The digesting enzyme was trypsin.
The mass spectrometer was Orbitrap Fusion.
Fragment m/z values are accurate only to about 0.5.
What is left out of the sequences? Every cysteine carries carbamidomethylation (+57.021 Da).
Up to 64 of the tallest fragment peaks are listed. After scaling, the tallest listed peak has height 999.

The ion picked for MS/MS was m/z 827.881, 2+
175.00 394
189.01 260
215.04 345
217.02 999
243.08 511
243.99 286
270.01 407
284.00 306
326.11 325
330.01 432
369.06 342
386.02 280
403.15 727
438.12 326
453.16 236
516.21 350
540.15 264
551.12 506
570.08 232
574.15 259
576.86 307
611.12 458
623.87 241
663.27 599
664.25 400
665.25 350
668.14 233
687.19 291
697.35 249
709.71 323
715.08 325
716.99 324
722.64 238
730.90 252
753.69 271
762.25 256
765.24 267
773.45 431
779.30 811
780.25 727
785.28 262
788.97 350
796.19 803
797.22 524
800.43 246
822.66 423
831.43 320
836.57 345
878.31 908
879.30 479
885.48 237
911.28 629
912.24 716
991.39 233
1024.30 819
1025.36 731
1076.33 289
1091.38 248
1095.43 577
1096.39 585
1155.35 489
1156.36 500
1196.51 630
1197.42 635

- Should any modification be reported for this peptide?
  No modification to report.

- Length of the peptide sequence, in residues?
  The peptide has 15 residues.

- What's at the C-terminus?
  Arginine [R].

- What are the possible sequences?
  SELETALDNAASYDR - 99%

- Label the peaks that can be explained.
  m/z 217.02: b2
m/z 1024.30: y9
m/z 796.19: y7
m/z 1196.51: y11
m/z 911.28: y8
m/z 663.27: y12^2
m/z 1095.43: y10
m/z 797.22: y7+i
m/z 611.12: y5
m/z 330.01: b3
m/z 175.00: y1
m/z 540.15: y4
m/z 189.01: a2
m/z 453.16: y3